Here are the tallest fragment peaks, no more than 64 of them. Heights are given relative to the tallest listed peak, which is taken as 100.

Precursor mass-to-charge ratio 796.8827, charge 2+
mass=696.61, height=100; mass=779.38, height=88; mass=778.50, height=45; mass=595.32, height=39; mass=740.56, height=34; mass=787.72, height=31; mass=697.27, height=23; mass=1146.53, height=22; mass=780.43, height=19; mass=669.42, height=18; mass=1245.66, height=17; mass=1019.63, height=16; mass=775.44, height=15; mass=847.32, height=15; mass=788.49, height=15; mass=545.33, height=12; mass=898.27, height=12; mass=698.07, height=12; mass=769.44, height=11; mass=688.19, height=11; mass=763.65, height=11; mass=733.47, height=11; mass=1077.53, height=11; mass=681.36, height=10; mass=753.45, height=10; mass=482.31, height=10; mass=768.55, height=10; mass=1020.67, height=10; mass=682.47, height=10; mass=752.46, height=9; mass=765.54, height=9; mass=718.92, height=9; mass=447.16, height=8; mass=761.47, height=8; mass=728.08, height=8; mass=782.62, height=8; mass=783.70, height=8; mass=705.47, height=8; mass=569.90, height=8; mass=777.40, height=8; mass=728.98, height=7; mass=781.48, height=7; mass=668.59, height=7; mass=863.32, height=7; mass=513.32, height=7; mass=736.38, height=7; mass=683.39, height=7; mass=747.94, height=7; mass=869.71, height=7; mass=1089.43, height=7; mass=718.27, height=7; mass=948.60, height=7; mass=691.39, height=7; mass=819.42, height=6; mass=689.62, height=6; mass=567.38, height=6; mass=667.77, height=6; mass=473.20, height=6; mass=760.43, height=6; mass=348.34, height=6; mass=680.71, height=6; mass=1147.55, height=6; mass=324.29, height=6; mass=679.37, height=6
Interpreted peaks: no assignments
Proposed sequence: no confident match
Observed mass: 1591.751 Da

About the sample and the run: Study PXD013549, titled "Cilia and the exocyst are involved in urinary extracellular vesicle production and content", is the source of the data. Sample organism: Canis lupus familiaris. The sample: strain: MDCK; material: extracellular vesicles from conditioned medium; medium: MEM with 5% exosome-depleted FBS; extract: ultracentrifugation pellet, tryptic digest. The digestion used trypsin. Run on LTQ Orbitrap Elite. Low-resolution MS/MS; allow 0.5 m/z on fragment masses.